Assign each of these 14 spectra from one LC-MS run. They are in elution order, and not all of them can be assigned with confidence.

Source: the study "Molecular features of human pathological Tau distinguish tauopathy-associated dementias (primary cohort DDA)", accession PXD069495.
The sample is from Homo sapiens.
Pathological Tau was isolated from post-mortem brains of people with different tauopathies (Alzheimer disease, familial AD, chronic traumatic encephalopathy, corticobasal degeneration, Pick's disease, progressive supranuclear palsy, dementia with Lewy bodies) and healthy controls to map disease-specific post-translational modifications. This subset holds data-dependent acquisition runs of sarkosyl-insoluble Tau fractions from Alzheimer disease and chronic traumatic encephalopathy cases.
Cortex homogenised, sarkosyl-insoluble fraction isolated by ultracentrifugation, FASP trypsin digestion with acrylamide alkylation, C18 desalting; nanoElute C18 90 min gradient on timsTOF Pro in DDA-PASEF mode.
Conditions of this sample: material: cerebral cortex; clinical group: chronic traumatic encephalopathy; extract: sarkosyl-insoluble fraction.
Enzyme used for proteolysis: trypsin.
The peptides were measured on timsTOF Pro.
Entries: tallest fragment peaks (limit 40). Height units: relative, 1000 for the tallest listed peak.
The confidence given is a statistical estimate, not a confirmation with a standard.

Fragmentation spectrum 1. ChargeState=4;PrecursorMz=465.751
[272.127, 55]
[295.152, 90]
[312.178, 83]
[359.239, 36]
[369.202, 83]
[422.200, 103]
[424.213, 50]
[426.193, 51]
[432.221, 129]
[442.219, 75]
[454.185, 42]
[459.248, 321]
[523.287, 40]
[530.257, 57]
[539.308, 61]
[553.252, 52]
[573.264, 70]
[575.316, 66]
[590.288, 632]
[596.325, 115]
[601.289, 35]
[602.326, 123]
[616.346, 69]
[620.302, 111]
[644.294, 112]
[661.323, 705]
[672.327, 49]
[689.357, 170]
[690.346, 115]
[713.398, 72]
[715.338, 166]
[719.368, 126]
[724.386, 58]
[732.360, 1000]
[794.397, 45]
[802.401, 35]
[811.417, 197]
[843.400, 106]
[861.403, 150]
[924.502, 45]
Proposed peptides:
* AHAC[+71.0371]VTGKPISQGGIHGR [90%]
Labelled peaks: 369.202 = y3+, 426.193 = a4+, 454.185 = b4+, 539.308 = y5+, 553.252 = b5+, 596.325 = y6+, 724.386 = y7+, 794.397 = y8-NH3+, 811.417 = y8+, 924.502 = y9+

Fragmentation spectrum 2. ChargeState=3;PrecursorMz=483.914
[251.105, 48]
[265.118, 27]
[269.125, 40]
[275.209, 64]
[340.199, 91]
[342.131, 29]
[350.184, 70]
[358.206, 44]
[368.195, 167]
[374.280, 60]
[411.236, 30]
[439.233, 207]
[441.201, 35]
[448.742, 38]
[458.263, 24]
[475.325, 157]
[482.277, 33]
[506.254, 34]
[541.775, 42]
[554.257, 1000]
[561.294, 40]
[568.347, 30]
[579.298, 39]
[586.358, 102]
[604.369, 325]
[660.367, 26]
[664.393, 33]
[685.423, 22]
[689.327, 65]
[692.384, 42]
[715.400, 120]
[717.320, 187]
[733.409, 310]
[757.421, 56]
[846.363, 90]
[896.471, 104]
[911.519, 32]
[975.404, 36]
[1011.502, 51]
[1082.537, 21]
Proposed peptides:
* QAS[-18.0106]VADYEETVKK [85%]
* none of these [15%]
Labelled peaks: 269.125 = b3+, 275.209 = y2+, 340.199 = a4+, 350.184 = b4-H2O+, 358.206 = y6-H2O++, 368.195 = b4+, 374.280 = y3+, 411.236 = a5+, 439.233 = b5+, 448.742 = y7++, 458.263 = int(ETVK), 475.325 = y4+, 506.254 = y8++, 541.775 = y9++, 554.257 = b6+, 586.358 = y5-H2O+, 604.369 = y5+, 689.327 = a7+, 715.400 = y6-H2O+, 717.320 = b7+, 733.409 = y6+, 846.363 = b8+, 896.471 = y7+, 975.404 = b9+, 1011.502 = y8+, 1082.537 = y9+

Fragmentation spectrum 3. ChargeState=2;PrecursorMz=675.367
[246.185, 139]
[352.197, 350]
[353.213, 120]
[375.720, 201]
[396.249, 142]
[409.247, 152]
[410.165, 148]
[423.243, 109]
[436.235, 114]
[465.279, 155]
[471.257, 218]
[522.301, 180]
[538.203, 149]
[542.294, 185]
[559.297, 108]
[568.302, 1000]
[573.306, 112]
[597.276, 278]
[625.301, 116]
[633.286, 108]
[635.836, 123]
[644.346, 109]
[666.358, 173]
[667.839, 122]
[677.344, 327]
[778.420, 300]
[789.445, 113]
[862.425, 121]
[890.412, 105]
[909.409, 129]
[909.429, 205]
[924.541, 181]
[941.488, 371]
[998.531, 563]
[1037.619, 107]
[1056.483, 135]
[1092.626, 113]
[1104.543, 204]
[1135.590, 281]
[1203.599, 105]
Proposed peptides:
* TLHGLQQYYVK [99%]
Labelled peaks: 246.185 = y2+, 352.197 = b3+, 409.247 = y3+, 471.257 = y7++, 522.301 = b5+, 568.302 = y9++, 666.358 = parent-H2O++, 778.420 = b7+, 941.488 = b8+, 998.531 = y8+, 1104.543 = b9+, 1135.590 = y9+, 1203.599 = b10+

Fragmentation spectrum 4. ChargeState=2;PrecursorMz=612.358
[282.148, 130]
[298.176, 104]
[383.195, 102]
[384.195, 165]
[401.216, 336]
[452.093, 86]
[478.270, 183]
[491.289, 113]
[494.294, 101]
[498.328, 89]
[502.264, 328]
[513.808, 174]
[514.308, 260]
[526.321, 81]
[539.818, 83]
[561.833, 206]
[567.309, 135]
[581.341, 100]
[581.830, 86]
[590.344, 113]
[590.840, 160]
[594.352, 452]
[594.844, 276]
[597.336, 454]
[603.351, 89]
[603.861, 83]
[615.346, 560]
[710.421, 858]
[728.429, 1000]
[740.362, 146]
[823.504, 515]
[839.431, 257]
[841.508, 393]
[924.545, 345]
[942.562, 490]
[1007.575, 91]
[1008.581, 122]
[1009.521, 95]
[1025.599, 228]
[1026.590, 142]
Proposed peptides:
* TPT[-18.0106]TILLTPER [70%]
* TPTT[-18.0106]ILLTPER [20%]
Labelled peaks, assuming the first: 282.148 = b3+, 298.176 = int(T[-18.0106]TI), 383.195 = b4+, 384.195 = y3-NH3+, 401.216 = y3+, 478.270 = b5-H2O+, 502.264 = y4+, 561.833 = y10++, 597.336 = y5-H2O+, 603.351 = parent-H2O++, 615.346 = y5+, 710.421 = y6-H2O+, 728.429 = y6+, 823.504 = b8+, 841.508 = y7+, 924.545 = y8-H2O+, 942.562 = y8+, 1007.575 = y9-H2O+, 1008.581 = y9-NH3+, 1025.599 = y9+

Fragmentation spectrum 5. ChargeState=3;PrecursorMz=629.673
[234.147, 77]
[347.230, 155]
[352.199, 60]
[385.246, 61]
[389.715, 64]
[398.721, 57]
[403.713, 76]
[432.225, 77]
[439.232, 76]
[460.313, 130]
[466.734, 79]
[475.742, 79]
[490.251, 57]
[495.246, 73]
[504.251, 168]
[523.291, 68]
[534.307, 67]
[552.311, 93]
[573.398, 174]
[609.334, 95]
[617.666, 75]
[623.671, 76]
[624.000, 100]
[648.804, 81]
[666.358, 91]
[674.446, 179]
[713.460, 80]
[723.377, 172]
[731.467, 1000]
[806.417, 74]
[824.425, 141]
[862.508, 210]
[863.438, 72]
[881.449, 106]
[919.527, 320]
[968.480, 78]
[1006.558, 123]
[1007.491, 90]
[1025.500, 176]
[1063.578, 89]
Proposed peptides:
* LTHSLGGGTGSGMGTLLISK [50%]
* LTHSLGGGTGSGMGTLLLSK [50%]
Labelled peaks, assuming the first: 234.147 = y2+, 347.230 = y3+, 352.199 = b3+, 385.246 = int(GTLL), 403.713 = b9-H2O++, 432.225 = b10-H2O++, 439.232 = b4+, 460.313 = y4+, 475.742 = b11-H2O++, 504.251 = b12-H2O++, 523.291 = y11-H2O++, 534.307 = b5-H2O+, 552.311 = b5+, 573.398 = y5+, 609.334 = b6+, 623.671 = parent-H2O+++, 624.000 = parent-NH3+++, 648.804 = b15-H2O++, 666.358 = b7+, 674.446 = y6+, 713.460 = y7-H2O+, 723.377 = b8+, 731.467 = y7+, 806.417 = b9-H2O+, 824.425 = b9+, 862.508 = y8+, 863.438 = b10-H2O+, 881.449 = b10+, 919.527 = y9+, 968.480 = b11+, 1006.558 = y10+, 1007.491 = b12-H2O+, 1025.500 = b12+, 1063.578 = y11+

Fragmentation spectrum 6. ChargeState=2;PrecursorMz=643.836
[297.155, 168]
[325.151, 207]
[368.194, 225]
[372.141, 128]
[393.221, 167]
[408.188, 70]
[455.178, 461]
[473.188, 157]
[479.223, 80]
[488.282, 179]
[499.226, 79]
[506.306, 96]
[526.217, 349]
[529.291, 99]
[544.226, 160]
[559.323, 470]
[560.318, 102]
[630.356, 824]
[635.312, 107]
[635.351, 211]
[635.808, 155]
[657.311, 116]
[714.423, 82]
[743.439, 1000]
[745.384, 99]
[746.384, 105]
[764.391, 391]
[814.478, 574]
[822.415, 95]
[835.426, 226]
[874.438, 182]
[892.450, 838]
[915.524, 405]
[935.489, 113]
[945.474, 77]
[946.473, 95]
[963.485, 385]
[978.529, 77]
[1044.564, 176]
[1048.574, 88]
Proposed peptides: no peptide assigned

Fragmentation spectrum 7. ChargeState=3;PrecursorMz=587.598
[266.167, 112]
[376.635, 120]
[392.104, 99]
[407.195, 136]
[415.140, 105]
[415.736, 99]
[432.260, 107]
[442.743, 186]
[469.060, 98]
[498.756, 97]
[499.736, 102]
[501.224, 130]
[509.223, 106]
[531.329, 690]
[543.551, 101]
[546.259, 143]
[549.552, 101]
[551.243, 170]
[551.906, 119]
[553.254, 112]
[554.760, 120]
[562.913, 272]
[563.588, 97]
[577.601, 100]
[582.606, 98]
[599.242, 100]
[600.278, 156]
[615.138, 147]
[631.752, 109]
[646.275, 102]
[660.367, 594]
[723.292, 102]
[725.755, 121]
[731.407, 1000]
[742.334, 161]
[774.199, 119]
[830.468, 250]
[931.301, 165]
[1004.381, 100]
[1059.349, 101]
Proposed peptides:
* GQFSTDELVAEVEKR and an iron(III) ion in place of three protons (+52.911 Da), position not fixed by the fragments [40%]
* none of these [60%]
Labelled peaks: 266.167 = y4++, 415.736 = y7++, 432.260 = y3+, 531.329 = y4+, 660.367 = y5+, 731.407 = y6+, 830.468 = y7+, 931.301 = b8+

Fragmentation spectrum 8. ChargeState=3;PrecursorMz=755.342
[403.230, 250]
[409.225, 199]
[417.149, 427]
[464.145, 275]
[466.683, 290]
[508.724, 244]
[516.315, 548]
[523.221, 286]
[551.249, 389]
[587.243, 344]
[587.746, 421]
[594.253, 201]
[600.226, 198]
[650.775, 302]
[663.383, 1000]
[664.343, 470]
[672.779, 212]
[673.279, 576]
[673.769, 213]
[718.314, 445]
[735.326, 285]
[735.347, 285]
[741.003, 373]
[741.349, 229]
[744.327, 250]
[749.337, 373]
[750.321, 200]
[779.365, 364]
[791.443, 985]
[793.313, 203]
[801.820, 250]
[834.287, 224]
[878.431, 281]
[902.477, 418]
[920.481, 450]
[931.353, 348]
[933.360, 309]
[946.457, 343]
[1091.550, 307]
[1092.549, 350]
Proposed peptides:
* LGEHNIDVLEGNEQFINAAK and an iron(III) ion in place of three protons (+52.911 Da), position not fixed by the fragments [90%]
Labelled peaks: 403.230 = y4+, 516.315 = y5+, 587.243 = b10++, 587.746 = b10++ iso1, 663.383 = y6+, 664.343 = b6+, 672.779 = b12++, 749.337 = parent-H2O+++, 779.365 = b7+, 791.443 = y7+, 878.431 = b8+, 902.477 = y8-H2O+, 920.481 = y8+, 1091.550 = y10+, 1092.549 = y10+ iso1

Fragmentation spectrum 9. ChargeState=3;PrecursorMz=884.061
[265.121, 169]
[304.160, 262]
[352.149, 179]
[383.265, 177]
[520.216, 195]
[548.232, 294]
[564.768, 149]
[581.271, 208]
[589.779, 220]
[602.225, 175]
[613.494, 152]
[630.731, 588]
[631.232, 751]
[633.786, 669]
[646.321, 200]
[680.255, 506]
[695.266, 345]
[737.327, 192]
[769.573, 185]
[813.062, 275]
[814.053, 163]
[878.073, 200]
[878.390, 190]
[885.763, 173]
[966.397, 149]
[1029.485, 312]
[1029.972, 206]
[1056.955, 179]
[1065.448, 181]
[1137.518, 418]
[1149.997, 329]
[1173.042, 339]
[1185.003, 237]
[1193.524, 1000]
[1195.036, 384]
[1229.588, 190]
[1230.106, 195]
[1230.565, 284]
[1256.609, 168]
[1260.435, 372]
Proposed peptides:
* TYSWDNAQVILVGNKC[+47.9847]DM[+15.9949]EDER [45%]
* TYSWDNAQVLLVGNKC[+47.9847]DM[+15.9949]EDER [45%]
* none of these [10%]
Labelled peaks, assuming the first: 265.121 = b2+, 304.160 = y2+, 352.149 = b3+, 383.265 = int(ILVG), 520.216 = b4-H2O+, 548.232 = y4+, 602.225 = y9++, 630.731 = y10++, 631.232 = y10++ iso1, 680.255 = y11++, 695.266 = y5+, 878.390 = parent-NH3+++, 966.397 = b8+, 1056.955 = y18++, 1065.448 = b9+, 1149.997 = y19++, 1185.003 = y20-NH3++, 1193.524 = y20++, 1260.435 = y10+

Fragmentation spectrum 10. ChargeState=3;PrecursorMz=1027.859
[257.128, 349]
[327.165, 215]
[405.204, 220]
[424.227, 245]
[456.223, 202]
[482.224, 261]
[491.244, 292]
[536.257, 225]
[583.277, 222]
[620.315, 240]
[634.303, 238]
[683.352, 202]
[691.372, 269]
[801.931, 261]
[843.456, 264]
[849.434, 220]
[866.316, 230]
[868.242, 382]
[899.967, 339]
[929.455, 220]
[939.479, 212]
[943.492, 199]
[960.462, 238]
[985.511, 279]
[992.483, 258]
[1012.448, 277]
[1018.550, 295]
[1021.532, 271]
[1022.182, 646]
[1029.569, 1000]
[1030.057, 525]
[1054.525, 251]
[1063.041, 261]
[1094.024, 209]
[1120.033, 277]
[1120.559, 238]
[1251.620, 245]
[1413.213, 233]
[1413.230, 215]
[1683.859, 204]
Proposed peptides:
* QQPTQFINPETPGYVGFAN[+0.9840]LPNQVHRK [20%]
* QQPTQFINPETPGYVGFANLPN[+0.9840]QVHRK [20%]
* none of these [60%]
Labelled peaks, assuming the first: 257.128 = b2+, 327.165 = int(QPT), 482.224 = int(PETPG), 583.277 = b5+, 691.372 = y12++, 939.479 = b8-H2O+, 1022.182 = parent-NH3+++, 1054.525 = b9+, 1063.041 = y19++, 1413.230 = y25++, 1683.859 = y15-NH3+

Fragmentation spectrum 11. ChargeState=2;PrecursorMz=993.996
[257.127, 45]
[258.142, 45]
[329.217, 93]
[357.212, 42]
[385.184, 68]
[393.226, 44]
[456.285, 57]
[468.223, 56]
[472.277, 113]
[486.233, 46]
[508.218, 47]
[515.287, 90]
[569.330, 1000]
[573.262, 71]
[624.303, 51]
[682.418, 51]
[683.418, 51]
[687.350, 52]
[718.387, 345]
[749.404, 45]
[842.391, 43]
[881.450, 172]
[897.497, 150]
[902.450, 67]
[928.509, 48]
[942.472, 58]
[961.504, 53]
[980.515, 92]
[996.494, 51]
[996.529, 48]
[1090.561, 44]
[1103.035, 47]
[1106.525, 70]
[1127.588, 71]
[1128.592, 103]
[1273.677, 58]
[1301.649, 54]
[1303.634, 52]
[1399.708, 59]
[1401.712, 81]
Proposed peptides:
* GGAAGATSLC[+71.0371]FVYPLDFAR [99%]
Labelled peaks: 257.127 = b4+, 385.184 = b6+, 393.226 = y3+, 468.223 = b7-H2O+, 486.233 = b7+, 573.262 = b8+, 718.387 = y6+, 842.391 = b10-H2O+, 881.450 = y7+, 980.515 = y8+, 1106.525 = b12+, 1127.588 = y9+, 1301.649 = y10+

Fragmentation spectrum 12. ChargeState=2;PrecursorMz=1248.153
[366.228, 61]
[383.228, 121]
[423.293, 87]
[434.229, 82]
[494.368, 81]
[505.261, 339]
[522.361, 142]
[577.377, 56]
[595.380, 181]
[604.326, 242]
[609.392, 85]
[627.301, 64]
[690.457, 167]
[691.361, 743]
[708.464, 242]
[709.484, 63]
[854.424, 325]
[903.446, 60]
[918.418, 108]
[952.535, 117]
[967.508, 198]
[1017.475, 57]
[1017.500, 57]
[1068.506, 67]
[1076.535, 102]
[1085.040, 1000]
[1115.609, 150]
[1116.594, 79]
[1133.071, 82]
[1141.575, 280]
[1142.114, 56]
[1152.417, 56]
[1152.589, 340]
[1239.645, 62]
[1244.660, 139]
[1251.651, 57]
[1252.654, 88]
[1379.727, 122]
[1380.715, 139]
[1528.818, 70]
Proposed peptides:
* VILPVSVDEYQVGQLYSVAEASK isolated at M+1 [90%]
Labelled peaks: 383.228 = int(PVSV), 423.293 = b4+, 434.229 = y4+, 494.368 = a5+, 505.261 = y5+, 522.361 = b5+, 604.326 = y6+, 609.392 = b6+, 627.301 = int(PVSVDE), 690.457 = b7-H2O+, 691.361 = y7+, 708.464 = b7+, 854.424 = y8+, 952.535 = b9+, 967.508 = y9+, 1076.535 = y20-NH3++, 1085.040 = y20++, 1115.609 = b10+, 1133.071 = y21-NH3++, 1141.575 = y21++, 1152.589 = y11+, 1251.651 = y12+, 1252.654 = y12+ iso1, 1379.727 = y13+

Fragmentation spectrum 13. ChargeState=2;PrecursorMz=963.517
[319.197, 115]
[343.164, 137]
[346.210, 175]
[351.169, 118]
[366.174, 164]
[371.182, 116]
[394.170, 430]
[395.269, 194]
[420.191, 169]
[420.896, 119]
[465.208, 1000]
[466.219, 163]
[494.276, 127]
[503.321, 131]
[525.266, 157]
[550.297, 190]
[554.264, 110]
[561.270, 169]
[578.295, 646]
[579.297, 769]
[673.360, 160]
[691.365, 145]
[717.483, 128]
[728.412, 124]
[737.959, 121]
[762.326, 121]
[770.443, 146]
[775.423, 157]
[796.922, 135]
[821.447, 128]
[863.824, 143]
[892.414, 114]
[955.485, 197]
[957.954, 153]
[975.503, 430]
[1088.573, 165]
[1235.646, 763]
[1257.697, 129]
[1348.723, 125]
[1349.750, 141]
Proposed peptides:
* [-18.0106]-ENAPAIIFIDEIDAIATK [40%]
* none of these [60%]
Labelled peaks: 319.197 = y3+, 366.174 = a4+, 394.170 = b4+, 465.208 = b5+, 503.321 = y5+, 550.297 = a6+, 561.270 = b6-NH3+, 578.295 = b6+, 673.360 = b7-H2O+, 691.365 = b7+, 975.503 = y9+, 1088.573 = y10+, 1235.646 = y11+, 1348.723 = y12+

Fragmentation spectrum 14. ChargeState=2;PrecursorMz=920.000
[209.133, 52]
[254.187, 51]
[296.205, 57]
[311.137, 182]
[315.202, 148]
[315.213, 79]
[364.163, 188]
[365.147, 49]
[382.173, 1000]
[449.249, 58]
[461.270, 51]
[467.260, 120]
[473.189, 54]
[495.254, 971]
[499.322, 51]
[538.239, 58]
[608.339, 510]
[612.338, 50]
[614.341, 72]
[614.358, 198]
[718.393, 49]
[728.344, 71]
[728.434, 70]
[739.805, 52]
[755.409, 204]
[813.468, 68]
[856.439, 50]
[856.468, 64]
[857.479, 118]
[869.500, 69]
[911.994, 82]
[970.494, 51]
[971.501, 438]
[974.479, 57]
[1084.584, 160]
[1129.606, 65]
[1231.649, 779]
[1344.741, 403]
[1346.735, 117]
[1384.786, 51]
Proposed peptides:
* [+27.9949]-NAPAIIFIDELDAIAPK [90%]
Labelled peaks: 311.137 = b3+, 315.202 = y3+, 364.163 = b4-H2O+, 365.147 = b4-NH3+, 382.173 = b4+, 467.260 = a5+, 473.189 = int(DELD), 495.254 = b5+, 499.322 = y5+, 608.339 = b6+, 614.358 = y6+, 755.409 = b7+, 813.468 = y15++, 856.468 = y8+, 971.501 = y9+, 1084.584 = y10+, 1231.649 = y11+, 1344.741 = y12+